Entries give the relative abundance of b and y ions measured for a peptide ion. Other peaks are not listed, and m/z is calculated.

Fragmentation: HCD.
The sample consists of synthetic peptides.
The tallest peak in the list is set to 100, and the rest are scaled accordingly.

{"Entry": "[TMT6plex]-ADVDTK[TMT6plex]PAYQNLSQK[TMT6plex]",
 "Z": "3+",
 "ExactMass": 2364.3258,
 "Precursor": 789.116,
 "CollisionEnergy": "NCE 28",
 "peaks": [[301.207,13,"b_1"],[376.276,20,"y_1"],[416.234,37,"b_2"],[515.303,8,"b_3"],[544.821,77,"b_6++"],[591.366,27,"y_3"],[628.866,19,"b_8++"],[630.330,73,"b_4"],[704.450,17,"y_4"],[710.398,22,"b_9++"],[774.427,54,"b_10++"],[818.493,19,"y_5"],[831.449,39,"b_11++"],[868.509,100,"y_11++"],[887.991,24,"b_12++"],[926.022,14,"y_12++"],[931.507,15,"b_13++"],[946.552,12,"y_6"],[975.557,35,"y_13++"],[995.536,18,"b_14++"],[1033.070,18,"y_14++"],[1277.705,35,"y_9"]]}

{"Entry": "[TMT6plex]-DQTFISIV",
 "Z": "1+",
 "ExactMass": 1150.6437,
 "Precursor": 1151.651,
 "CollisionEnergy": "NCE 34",
 "peaks": [[345.197,35,"b_1"],[473.256,28,"b_2"],[574.303,59,"b_3"],[721.372,100,"b_4"],[834.456,59,"b_5"],[921.488,48,"b_6"],[1034.572,10,"b_7"]]}

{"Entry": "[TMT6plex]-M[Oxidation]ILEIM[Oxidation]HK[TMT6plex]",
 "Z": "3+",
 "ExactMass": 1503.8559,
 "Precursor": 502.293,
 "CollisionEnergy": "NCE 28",
 "peaks": [[257.171,66,"y_2++"],[330.689,44,"y_3++"],[376.276,57,"y_1"],[377.206,2,"b_1"],[387.231,35,"y_4++"],[451.752,4,"y_5++"],[490.290,18,"b_2"],[508.294,2,"y_6++"],[513.335,100,"y_2"],[564.836,2,"y_7++"],[565.301,5,"b_7++"],[603.374,11,"b_3"],[660.370,14,"y_3"],[732.416,50,"b_4"],[773.454,2,"y_4"],[845.500,20,"b_5"],[992.536,7,"b_6"]]}

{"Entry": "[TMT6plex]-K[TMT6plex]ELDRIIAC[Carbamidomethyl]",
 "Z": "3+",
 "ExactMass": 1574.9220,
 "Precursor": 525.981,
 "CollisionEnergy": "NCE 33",
 "peaks": [[179.048,100,"y_1"],[250.086,51,"y_2"],[294.218,18,"b_1++"],[358.739,40,"b_2++"],[415.281,13,"b_3++"],[472.794,72,"b_4++"],[550.845,14,"b_5++"],[607.387,8,"b_6++"],[632.355,30,"y_5"],[663.929,24,"b_7++"],[699.448,29,"b_8++"],[747.382,5,"y_6"],[860.466,11,"y_7"],[989.508,9,"y_8"]]}

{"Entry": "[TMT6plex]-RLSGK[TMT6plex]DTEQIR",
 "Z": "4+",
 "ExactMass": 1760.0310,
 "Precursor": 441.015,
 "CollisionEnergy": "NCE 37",
 "peaks": [[175.119,73,"y_1"],[193.639,11,"b_1++"],[288.203,10,"y_2"],[334.227,3,"b_5+++"],[372.569,100,"b_6+++"],[386.271,4,"b_1"],[406.252,10,"b_7+++"],[416.262,25,"y_3"],[449.266,35,"b_8+++"],[491.952,26,"b_9+++"],[529.647,17,"b_10+++"],[545.304,22,"y_4"],[559.822,4,"y_7++"],[588.333,11,"y_8++"],[631.849,15,"y_9++"],[643.409,6,"b_4"],[646.352,44,"y_5"],[673.396,14,"b_8++"],[688.391,8,"y_10++"],[737.425,16,"b_9++"],[761.379,12,"y_6"]]}

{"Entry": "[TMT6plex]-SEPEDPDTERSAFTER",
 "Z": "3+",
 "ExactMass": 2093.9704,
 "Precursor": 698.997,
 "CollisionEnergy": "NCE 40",
 "peaks": [[175.119,42,"y_1"],[304.162,3,"y_2"],[317.202,14,"b_1"],[405.209,4,"y_3"],[433.728,10,"y_7++"],[446.245,45,"b_2"],[498.249,2,"y_8++"],[543.298,4,"b_3"],[548.773,53,"y_9++"],[552.278,5,"y_4"],[606.286,3,"y_10++"],[623.315,8,"y_5"],[654.813,100,"y_11++"],[672.340,14,"b_4"],[710.347,20,"y_6"],[712.326,2,"y_12++"],[772.357,2,"b_12++"],[787.367,70,"b_5"],[825.374,6,"y_14++"],[845.892,2,"b_13++"],[896.415,1,"b_14++"],[960.937,2,"b_15++"],[999.447,7,"b_7"]]}

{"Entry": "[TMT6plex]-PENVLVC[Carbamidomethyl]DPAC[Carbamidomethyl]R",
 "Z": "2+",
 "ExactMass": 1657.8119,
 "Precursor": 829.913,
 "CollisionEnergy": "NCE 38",
 "peaks": [[175.119,8,"y_1"],[335.150,1,"y_2"],[456.266,7,"b_2"],[503.239,100,"y_4"],[570.308,12,"b_3"],[669.377,12,"b_4"],[778.297,1,"y_6"],[782.461,12,"b_5"],[877.365,1,"y_7"],[881.529,6,"b_6"],[990.450,2,"y_8"],[1041.560,1,"b_7"],[1156.587,13,"b_8"],[1203.561,1,"y_10"]]}

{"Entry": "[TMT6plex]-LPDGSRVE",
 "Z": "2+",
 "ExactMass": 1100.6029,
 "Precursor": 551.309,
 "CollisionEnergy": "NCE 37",
 "peaks": [[148.060,4,"y_1"],[247.129,4,"y_2"],[343.254,59,"b_1"],[380.185,3,"y_7++"],[403.230,1,"y_3"],[428.248,28,"b_6++"],[440.307,2,"b_2"],[477.782,3,"b_7++"],[490.262,2,"y_4"],[547.283,100,"y_5"],[555.334,45,"b_3"],[612.355,8,"b_4"],[662.310,26,"y_6"],[699.387,5,"b_5"],[759.363,76,"y_7"]]}

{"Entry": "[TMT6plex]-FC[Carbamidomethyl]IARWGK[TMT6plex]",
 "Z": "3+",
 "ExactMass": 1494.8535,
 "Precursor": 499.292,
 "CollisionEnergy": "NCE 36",
 "peaks": [[310.192,5,"y_3++"],[376.276,22,"y_1"],[377.239,20,"b_1"],[388.242,5,"y_4++"],[423.761,6,"y_5++"],[433.297,100,"y_2"],[439.249,46,"b_5++"],[480.303,10,"y_6++"],[532.289,2,"b_6++"],[537.269,69,"b_2"],[560.318,27,"y_7++"],[619.377,92,"y_3"],[650.353,44,"b_3"],[721.390,25,"b_4"],[775.478,1,"y_4"],[846.515,2,"y_5"],[877.492,2,"b_5"],[959.599,1,"y_6"],[1119.629,2,"y_7"],[1120.592,1,"b_7"]]}

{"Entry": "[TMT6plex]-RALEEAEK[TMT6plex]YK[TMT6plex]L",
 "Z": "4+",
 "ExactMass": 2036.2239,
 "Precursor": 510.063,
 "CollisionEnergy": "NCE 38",
 "peaks": [[132.102,12,"y_1"],[193.639,21,"b_1++"],[229.158,11,"b_2++"],[285.700,9,"b_3++"],[337.232,4,"y_4+++"],[350.221,53,"b_4++"],[386.271,10,"b_1"],[414.742,53,"b_5++"],[450.261,14,"b_6++"],[462.610,18,"b_8+++"],[489.360,48,"y_2"],[505.344,57,"y_4++"],[514.782,36,"b_7++"],[516.964,12,"b_9+++"],[569.865,56,"y_5++"],[605.384,100,"y_6++"],[652.423,52,"y_3"],[669.905,74,"y_7++"],[693.411,13,"b_8++"],[734.427,27,"y_8++"],[774.943,13,"b_9++"],[790.969,6,"y_9++"],[826.487,11,"y_10++"],[828.478,12,"b_5"],[899.515,7,"b_6"],[1028.557,8,"b_7"]]}

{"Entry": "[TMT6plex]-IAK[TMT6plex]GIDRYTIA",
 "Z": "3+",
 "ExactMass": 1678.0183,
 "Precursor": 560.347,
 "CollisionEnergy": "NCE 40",
 "peaks": [[203.139,20,"y_2"],[343.254,46,"b_1"],[386.278,21,"b_3++"],[414.291,28,"b_2"],[414.789,31,"b_4++"],[471.331,43,"b_5++"],[528.845,100,"b_6++"],[606.895,4,"b_7++"],[623.351,57,"y_5"],[633.374,14,"y_9++"],[668.893,30,"y_10++"],[738.378,5,"y_6"],[738.951,6,"b_9++"],[908.484,13,"y_8"]]}

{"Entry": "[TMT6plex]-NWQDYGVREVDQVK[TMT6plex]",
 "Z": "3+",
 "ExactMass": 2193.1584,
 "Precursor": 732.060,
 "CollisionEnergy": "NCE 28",
 "peaks": [[344.213,12,"b_1"],[376.276,18,"y_1"],[475.344,6,"y_2"],[530.292,3,"b_2"],[603.403,42,"y_3"],[624.820,3,"b_8++"],[658.351,3,"b_3"],[711.401,100,"y_10++"],[768.915,3,"y_11++"],[773.378,48,"b_4"],[796.389,39,"b_11++"],[817.498,3,"y_5"],[925.984,3,"y_13++"]]}

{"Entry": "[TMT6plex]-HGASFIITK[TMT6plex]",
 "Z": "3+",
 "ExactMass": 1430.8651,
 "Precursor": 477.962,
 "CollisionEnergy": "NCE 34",
 "peaks": [[212.629,2,"b_2++"],[239.165,1,"y_2++"],[248.147,6,"b_3++"],[291.664,15,"b_4++"],[365.198,11,"b_5++"],[367.229,5,"b_1"],[376.276,33,"y_1"],[421.740,3,"b_6++"],[424.251,3,"b_2"],[477.323,100,"y_2"],[478.282,20,"b_7++"],[495.288,9,"b_3"],[582.320,29,"b_4"],[590.407,59,"y_3"],[703.492,8,"y_4"],[729.388,55,"b_5"],[842.472,21,"b_6"]]}